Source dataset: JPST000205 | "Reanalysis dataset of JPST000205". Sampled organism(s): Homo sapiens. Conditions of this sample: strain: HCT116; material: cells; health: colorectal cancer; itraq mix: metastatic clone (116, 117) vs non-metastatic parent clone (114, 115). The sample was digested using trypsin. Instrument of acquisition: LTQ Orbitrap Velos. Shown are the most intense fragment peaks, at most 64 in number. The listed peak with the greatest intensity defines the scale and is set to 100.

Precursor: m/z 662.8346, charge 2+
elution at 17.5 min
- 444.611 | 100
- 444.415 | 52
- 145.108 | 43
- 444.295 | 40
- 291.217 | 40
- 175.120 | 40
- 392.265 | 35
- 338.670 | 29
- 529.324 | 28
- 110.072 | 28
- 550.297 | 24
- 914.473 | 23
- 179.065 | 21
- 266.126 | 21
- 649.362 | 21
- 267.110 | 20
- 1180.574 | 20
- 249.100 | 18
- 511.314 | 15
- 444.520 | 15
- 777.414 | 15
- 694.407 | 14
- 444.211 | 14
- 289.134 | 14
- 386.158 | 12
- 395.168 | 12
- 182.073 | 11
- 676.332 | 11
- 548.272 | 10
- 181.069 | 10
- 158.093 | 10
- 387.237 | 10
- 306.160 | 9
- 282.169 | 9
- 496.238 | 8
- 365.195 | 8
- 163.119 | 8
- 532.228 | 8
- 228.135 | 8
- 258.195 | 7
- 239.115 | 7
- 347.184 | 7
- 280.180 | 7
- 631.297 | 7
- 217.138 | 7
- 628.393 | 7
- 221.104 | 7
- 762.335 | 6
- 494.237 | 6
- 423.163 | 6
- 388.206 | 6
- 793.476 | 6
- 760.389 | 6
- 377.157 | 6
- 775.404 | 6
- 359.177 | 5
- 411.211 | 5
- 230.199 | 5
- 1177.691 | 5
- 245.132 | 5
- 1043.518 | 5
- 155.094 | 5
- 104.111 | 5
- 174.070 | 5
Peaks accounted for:
145.108	tag ion
175.120	y(1)
338.670	b(4)++
110.072	immonium H
914.473	y(7)
649.362	y(5)
777.414	y(6)
289.134	y(2)-NH3
395.168	internal EHQ
676.332	b(4)
548.272	b(3)
158.093	y(1)-NH3
306.160	y(2)
282.169	b(1)
496.238	internal HQVM
365.195	internal HQV
494.237	internal EHQV
388.206	b(5)++
760.389	y(6)-NH3
377.157	internal EHQ-H2O
775.404	b(5)
359.177	internal QVM
411.211	b(2)
1043.518	y(8)
First choice: (+144.10)-HEHQVMLMR [99%]
PTMs: an iTRAQ 4-plex tag on the N-terminus
Chemical formula: C53[13C]3H93N18[15N]O14S2
Calculated monoisotopic mass: 1323.6662 Da
Explained intensity: 34%
Bonds covered: 7 of 8
Protein: Non-POU domain-containing octamer-binding protein (NONO, Q15233)
Position in protein: 305-313
Measured neutral mass: 1323.655 Da